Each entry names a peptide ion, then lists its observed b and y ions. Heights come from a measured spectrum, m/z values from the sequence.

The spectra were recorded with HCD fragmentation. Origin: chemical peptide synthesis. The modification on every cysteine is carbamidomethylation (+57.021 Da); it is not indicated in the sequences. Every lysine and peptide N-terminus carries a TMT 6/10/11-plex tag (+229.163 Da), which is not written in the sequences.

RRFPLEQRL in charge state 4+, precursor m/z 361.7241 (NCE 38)
132.102;15.1 [y1]
181.462;39.4 [b2+++]
193.639;9.1 [b1++]
230.485;6.1 [b3+++]
262.836;21.2 [b4+++]
271.690;27.3 [b2++]
288.203;27.3 [y2]
300.531;12.1 [b5+++]
343.545;18.2 [b6+++]
345.224;9.1 [b3++]
378.224;6.1 [y6++]
386.231;30.3 [b7+++]
393.750;24.2 [b4++]
416.262;93.9 [y3]
450.292;9.1 [b5++]
514.814;21.2 [b6++]
545.304;100.0 [y4]
578.843;21.2 [b7++]
658.388;27.3 [y5]
755.441;12.1 [y6]

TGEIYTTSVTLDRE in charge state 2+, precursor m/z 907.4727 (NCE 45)
148.060;3.0 [y1]
304.162;80.0 [y2]
331.218;22.0 [b1]
388.239;21.0 [b2]
419.188;6.0 [y3]
517.282;100.0 [b3]
532.273;5.0 [y4]
630.366;52.0 [b4]
633.320;4.0 [y5]
732.389;3.0 [y6]
793.429;19.0 [b5]
819.421;3.0 [y7]
894.477;6.0 [b6]
920.468;2.0 [y8]
995.525;3.0 [b7]
1021.516;3.0 [y9]

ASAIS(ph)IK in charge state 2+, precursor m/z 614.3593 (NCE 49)
301.207;69.0 [b1]
376.276;100.0 [y1]
388.239;86.0 [b2]
459.276;78.0 [b3]
489.360;17.0 [y2]
572.361;25.0 [b4]

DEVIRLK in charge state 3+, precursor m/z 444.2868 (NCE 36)
245.184;3.0 [y2++]
323.234;8.0 [y3++]
345.197;45.0 [b1]
376.276;92.0 [y1]
379.776;9.0 [y4++]
421.750;49.0 [b5++]
429.310;46.0 [y5++]
474.240;100.0 [b2]
478.292;4.0 [b6++]
489.360;86.0 [y2]
493.832;76.0 [y6++]
573.308;98.0 [b3]
645.461;1.0 [y3]
686.392;21.0 [b4]

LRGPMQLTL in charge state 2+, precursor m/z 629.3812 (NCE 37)
132.102;8.0 [y1]
233.150;35.0 [y2]
327.218;1.0 [b4++]
343.254;7.0 [b1]
346.234;7.0 [y3]
392.739;13.0 [b5++]
456.768;100.0 [b6++]
513.310;40.0 [b7++]
556.377;3.0 [b3]
563.834;28.0 [b8++]
784.470;9.0 [b5]
912.529;18.0 [b6]
915.508;2.0 [y8]
1025.613;5.0 [b7]

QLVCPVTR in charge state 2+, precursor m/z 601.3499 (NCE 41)
175.119;100.0 [y1]
276.167;9.0 [y2]
358.229;53.0 [b1]
471.313;58.0 [b2]
472.288;30.0 [y4]
570.381;68.0 [b3]
632.318;17.0 [y5]
730.412;51.0 [b4]
731.387;30.0 [y6]
844.471;27.0 [y7]
926.533;6.0 [b6]

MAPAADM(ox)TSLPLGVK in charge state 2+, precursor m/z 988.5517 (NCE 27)
361.211;43.0 [b1]
376.276;53.0 [y1]
432.248;100.0 [b2]
475.344;7.0 [y2]
529.301;3.0 [b3]
532.366;30.0 [y3]
600.338;11.0 [b4]
645.450;2.0 [y4]
671.375;13.0 [b5]
742.502;79.0 [y5]
772.931;12.0 [y13++]
786.402;33.0 [b6]
808.450;8.0 [y14++]
855.586;6.0 [y6]
933.437;2.0 [b7]
942.619;10.0 [y7]
1034.485;3.0 [b8]
1043.666;5.0 [y8]
1121.517;4.0 [b9]
1190.702;7.0 [y9]
1234.601;12.0 [b10]
1305.729;3.0 [y10]
1376.766;1.0 [y11]
1444.738;2.0 [b12]
1544.856;7.0 [y13]
1600.828;2.0 [b14]
1615.893;1.0 [y14]

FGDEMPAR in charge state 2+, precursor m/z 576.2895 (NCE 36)
175.119;90.0 [y1]
246.156;2.0 [y2]
343.209;22.0 [y3]
377.239;16.0 [b1]
434.260;6.0 [b2]
474.249;55.0 [y4]
549.287;95.0 [b3]
603.292;91.0 [y5]
678.330;100.0 [b4]
718.319;5.0 [y6]
775.340;28.0 [y7]
809.370;77.0 [b5]
906.423;9.0 [b6]
977.460;27.0 [b7]

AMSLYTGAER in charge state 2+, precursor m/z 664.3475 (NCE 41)
175.119;100.0 [y1]
301.207;59.0 [b1]
304.162;5.0 [y2]
375.199;5.0 [y3]
432.248;27.0 [b2]
519.280;64.0 [b3]
533.268;11.0 [y5]
632.364;75.0 [b4]
696.331;12.0 [y6]
795.427;28.0 [b5]
809.415;9.0 [y7]
896.475;21.0 [b6]
953.496;15.0 [b7]
1024.533;5.0 [b8]
1027.488;16.0 [y9]
1153.576;11.0 [b9]